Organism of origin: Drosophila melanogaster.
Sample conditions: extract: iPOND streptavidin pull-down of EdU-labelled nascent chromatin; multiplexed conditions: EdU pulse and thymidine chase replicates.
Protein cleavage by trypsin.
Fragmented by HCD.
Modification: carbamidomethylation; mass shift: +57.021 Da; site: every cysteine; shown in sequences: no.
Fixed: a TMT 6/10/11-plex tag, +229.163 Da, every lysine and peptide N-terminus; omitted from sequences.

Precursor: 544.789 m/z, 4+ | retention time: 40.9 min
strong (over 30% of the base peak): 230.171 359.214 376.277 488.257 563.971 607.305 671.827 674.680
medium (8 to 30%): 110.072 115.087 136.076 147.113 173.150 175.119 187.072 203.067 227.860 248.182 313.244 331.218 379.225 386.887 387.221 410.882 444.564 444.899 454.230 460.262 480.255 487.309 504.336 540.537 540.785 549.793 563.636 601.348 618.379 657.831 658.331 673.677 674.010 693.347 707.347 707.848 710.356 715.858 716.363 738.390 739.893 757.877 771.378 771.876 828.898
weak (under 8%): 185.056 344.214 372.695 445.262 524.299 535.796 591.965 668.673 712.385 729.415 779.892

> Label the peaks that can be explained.
185.056 internal-SD-H2O, 203.067 internal-SD, 230.171 tag ion, 331.218 a1, 359.214 b1, 376.277 y1, 379.225 b4^2+, 410.882 b8^3+, 444.899 y9^3+, 460.262 a2, 480.255 b6^2+, 487.309 y2-NH3, 488.257 b2, 504.336 y2, 540.537 prec-NH3^4+, 540.785 prec-NH3^4+ iso1, 549.793 b7-NH3^2+, 563.636 y12^3+, 563.971 y12^3+ iso1, 601.348 b3, 607.305 b8-NH3^2+, 618.379 y3, 657.831 y9-H2O^2+, 658.331 y9-NH3^2+, 671.827 b9-NH3^2+, 707.347 b10-NH3^2+, 707.848 b10-NH3^2+ iso1, 710.356 y10^2+, 715.858 b10^2+, 716.363 b10^2+ iso1, 729.415 y4-NH3, 771.378 b11-NH3^2+, 771.876 b11-NH3^2+ iso1, 779.892 b11^2+

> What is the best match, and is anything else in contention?
EEIRSDRDEAQNQK (firm, 99%)

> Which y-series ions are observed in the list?
y1, y2, y3, y9, y10 and y12.

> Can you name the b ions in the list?
b1, b2, b3, b4, b6, b8, b10 and b11.

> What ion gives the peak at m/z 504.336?
m/z 504.336 is y2: the last 2 residues (QK), charge 1+.